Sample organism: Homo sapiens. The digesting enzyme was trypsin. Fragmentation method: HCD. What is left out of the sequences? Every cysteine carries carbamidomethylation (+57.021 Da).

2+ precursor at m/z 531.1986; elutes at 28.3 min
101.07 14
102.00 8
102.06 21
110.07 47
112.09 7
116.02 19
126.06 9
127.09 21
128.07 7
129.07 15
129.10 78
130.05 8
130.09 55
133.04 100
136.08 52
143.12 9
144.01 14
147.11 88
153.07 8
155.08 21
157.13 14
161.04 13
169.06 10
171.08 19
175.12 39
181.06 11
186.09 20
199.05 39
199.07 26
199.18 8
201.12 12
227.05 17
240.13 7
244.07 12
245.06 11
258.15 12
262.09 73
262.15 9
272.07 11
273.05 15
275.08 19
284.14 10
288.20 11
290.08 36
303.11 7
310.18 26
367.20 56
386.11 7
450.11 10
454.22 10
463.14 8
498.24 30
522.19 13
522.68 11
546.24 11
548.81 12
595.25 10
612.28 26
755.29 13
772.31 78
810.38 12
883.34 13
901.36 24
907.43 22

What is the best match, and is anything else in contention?
CECNMGYK
Assignment confidence: very high, 99%
Close rivals: none in contention

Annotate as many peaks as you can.
102.06 [E immonium]; 129.10 [y1-H2O]; 130.09 [y1-NH3]; 133.04 [a1]; 136.08 [Y immonium]; 147.11 [y1]; 262.09 [a2]; 272.07 [b2-H2O]; 275.08 [CN internal]; 290.08 [b2]; 303.11 [NMG internal]; 310.18 [y2]; 367.20 [y3]; 450.11 [b3]; 463.14 [CNMG internal]; 498.24 [y4]; 522.68 [prec-NH3++]; 595.25 [y5-NH3]; 612.28 [y5]; 755.29 [y6-NH3]; 772.31 [y6]; 883.34 [y7-H2O]; 901.36 [y7]